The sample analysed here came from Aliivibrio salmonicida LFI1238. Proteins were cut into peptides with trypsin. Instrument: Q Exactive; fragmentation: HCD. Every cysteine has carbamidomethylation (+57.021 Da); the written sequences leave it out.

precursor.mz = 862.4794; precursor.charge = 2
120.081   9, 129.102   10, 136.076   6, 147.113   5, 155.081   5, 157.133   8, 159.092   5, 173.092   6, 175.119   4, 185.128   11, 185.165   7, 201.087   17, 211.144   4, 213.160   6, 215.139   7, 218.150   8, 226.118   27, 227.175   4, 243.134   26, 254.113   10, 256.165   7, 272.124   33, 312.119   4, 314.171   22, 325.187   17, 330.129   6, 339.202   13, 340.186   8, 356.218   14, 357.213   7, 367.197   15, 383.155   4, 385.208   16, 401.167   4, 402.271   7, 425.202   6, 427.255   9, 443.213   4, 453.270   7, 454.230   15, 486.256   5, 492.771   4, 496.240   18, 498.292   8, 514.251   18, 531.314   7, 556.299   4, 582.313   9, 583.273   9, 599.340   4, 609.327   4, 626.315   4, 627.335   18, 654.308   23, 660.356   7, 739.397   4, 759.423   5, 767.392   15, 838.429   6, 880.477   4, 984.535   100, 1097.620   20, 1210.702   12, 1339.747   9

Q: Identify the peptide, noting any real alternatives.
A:
  EAALELLPQVEEAIAK, 99%

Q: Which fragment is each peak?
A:
- y1-H2O+, 129.102
- y1+, 147.113
- int(AL-CO), 157.133
- a2+, 173.092
- int(AL), 185.128
- b2+, 201.087
- int(LP), 211.144
- int(LE-CO), 215.139
- y2+, 218.150
- int(PQ), 226.118
- int(LL), 227.175
- int(LE), 243.134
- b3-H2O+, 254.113
- int(AAL), 256.165
- b3+, 272.124
- int(EEA-H2O), 312.119
- int(ALE), 314.171
- int(PQV), 325.187
- int(EEA), 330.129
- int(LPQ), 339.202
- int(LEL), 356.218
- a4+, 357.213
- b4-H2O+, 367.197
- b4+, 385.208
- y4+, 402.271
- int(ALEL), 427.255
- int(EEAI), 443.213
- int(ELLP), 453.270
- int(PQVE), 454.230
- a5+, 486.256
- y9++, 492.771
- b5-H2O+, 496.240
- b5+, 514.251
- y5+, 531.314
- int(PQVEE), 583.273
- a6+, 599.340
- b6-H2O+, 609.327
- b6+, 627.335
- int(PQVEEA), 654.308
- y6+, 660.356
- y7+, 759.423
- y9+, 984.535
- y10+, 1097.620
- y11+, 1210.702
- y12+, 1339.747

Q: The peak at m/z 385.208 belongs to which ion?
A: The identity of the m/z 385.208 peak is b4+: the first 4 residues (EAAL), charge 1+.